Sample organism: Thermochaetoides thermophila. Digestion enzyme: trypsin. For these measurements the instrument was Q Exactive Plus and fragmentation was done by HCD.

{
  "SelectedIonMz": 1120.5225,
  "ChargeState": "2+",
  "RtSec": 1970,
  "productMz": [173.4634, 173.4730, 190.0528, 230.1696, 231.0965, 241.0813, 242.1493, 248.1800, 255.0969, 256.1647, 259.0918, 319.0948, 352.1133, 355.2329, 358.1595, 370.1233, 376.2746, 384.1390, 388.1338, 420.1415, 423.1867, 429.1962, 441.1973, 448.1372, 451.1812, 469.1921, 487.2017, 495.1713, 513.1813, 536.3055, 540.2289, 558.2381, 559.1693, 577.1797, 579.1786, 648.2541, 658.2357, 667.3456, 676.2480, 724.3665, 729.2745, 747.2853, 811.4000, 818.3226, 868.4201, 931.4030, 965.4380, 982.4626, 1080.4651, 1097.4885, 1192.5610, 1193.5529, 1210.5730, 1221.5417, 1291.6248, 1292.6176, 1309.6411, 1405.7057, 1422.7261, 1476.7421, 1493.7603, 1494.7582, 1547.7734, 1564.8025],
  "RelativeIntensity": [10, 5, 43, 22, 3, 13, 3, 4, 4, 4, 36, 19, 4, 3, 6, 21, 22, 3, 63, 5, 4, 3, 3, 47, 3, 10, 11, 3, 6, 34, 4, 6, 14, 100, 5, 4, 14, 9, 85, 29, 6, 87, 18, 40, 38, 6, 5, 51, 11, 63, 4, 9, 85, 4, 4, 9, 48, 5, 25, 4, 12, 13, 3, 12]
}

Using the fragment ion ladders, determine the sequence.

The 2+ precursor at m/z 1120.5225 corresponds to a neutral mass of 2239.030 Da.

y ladder from the C-terminus, baseline water + proton = 19.018:
y1 376.2746: +357.2568 = K(+229.16)
y2 536.3055: +160.0309 = C(+57.02)
y3 667.3456: +131.0401 = M
y4 724.3665: +57.0209 = G
y5 811.4000: +87.0335 = S
y6 868.4201: +57.0201 = G
y7 982.4626: +114.0425 = N
y8 1097.4885: +115.0259 = D
y9 1210.5730: +113.0845 = L/I
y10 1309.6411: +99.0681 = V
y11 1422.7261: +113.0850 = L/I
y12 1493.7603: +71.0342 = A
y13 1564.8025: +71.0422 = A
Step from the final y ion to the whole peptide (MH+): 675.24 = a gap, left open

b series from the N-terminal end, starting value H+ (1.007):
b1 190.0528: +189.0455 = M(+15.99) with the terminal +42.01
b2 319.0948: +129.0420 = E
b3 448.1372: +129.0424 = E
b4 577.1797: +129.0425 = E
b5 676.2480: +99.0683 = V
b6 747.2853: +71.0373 = A
b7 818.3226: +71.0373 = A
b8 931.4030: +113.0804 = L/I

It matches (ac)-M(ox)EEEVAALVIDNGSGMC(cam)K(tmt), which is 2239.037 Da by calculation. Caveat: nothing in these steps tells L from I.

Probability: 99%
Peaks accounted for: b_1 at 190.0528; whole tag at 230.1696; internal EE-CO at 231.0965; internal EE-H2O at 241.0813; internal VAA at 242.1493; b_2-CH4SO at 255.0969; internal AAL at 256.1647; internal EE at 259.0918; b_2 at 319.0948; internal VAAL at 355.2329; internal EEV at 358.1595; internal EEE-H2O at 370.1233; y_1 at 376.2746; b_3-CH4SO at 384.1390; internal EEE at 388.1338; a_3 at 420.1415; internal EEVA at 429.1962; b_3 at 448.1372; internal EEEV at 487.2017; b_4-CH4SO at 513.1813; y_2 at 536.3055; b_4-H2O at 559.1693; b_4 at 577.1797; a_5 at 648.2541; b_5-H2O at 658.2357; y_3 at 667.3456; b_5 at 676.2480; y_4 at 724.3665; b_6-H2O at 729.2745; b_6 at 747.2853; y_5 at 811.4000; b_7 at 818.3226; y_6 at 868.4201; b_8 at 931.4030; y_7-NH3 at 965.4380; y_7 at 982.4626; y_8-NH3 at 1080.4651; y_8 at 1097.4885; y_9-H2O at 1192.5610; y_9-NH3 at 1193.5529; y_9 at 1210.5730; y_10-H2O at 1291.6248; y_10-NH3 at 1292.6176; y_10 at 1309.6411; y_11-NH3 at 1405.7057; y_11 at 1422.7261; y_12-NH3 at 1476.7421; y_12 at 1493.7603; y_12 isotope at 1494.7582; y_13-NH3 at 1547.7734; y_13 at 1564.8025